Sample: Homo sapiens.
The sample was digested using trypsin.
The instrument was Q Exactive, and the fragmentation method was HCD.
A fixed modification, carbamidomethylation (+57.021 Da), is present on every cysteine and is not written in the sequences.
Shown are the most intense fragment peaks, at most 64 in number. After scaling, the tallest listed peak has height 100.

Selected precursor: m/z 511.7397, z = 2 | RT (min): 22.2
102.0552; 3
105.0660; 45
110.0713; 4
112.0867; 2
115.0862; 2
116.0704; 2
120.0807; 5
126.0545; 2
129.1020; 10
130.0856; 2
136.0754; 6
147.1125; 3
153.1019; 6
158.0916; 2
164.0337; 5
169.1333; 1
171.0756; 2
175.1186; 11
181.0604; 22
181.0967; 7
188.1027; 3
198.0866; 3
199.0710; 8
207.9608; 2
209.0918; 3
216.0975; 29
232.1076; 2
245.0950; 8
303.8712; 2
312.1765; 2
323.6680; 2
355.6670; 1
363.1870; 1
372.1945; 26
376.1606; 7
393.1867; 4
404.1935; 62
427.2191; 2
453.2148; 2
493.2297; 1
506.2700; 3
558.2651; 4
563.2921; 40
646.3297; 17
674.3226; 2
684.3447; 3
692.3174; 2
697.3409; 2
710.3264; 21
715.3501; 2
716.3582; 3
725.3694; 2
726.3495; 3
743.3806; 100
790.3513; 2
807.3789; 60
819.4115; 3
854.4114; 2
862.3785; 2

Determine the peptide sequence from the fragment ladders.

Since the precursor at m/z 511.7397 has charge 2+, its neutral mass is 1021.465 Da.

y series | from C-terminus | start H2O + H+ (19.018):
y1 175.1186: +156.1008 = R
y(n) 393.1867: +218.0681 = a gap that could be A + M(+15.99), or M + S
y(n) 506.2700: +113.0833 = L/I
y(n) 563.2921: +57.0221 = G
y(n) 710.3264: +147.0343 = M(+15.99)
y(n) 807.3789: +97.0525 = P
Going from the last y ion to the whole peptide (MH+): 215.09 = a gap that could be N + T, or Q + S

Result: [gap 215.09]PM(ox)GL[gap 218.0681]R, incomplete where a mass is shown. Leu and Ile weigh the same, so both are written L.

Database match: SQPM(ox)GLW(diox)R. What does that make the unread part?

Gap 215.09 -> SQ (215.091)
Gap 218.0681 -> W(diox) (218.069)
Peptide mass: 1021.465 Da (calculated).

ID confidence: 0.90
Fragment ions: R-NH3 immonium at 112.0867 | y1-NH3 at 158.0916 | y1 at 175.1186 | a2 at 188.1027 | b2-H2O at 198.0866 | b2-NH3 at 199.0710 | b2 at 216.0975 | int PM(ox) at 245.0950 | y5-CH4SO 2+ at 323.6680 | y5 2+ at 355.6670 | y6-CH4SO 2+ at 372.1945 | y2-NH3 at 376.1606 | y2 at 393.1867 | y6 2+ at 404.1935 | y3 at 506.2700 | y4 at 563.2921 | y5-CH4SO at 646.3297 | y5 at 710.3264 | y6-CH4SO at 743.3806 | y6-NH3 at 790.3513 | y6 at 807.3789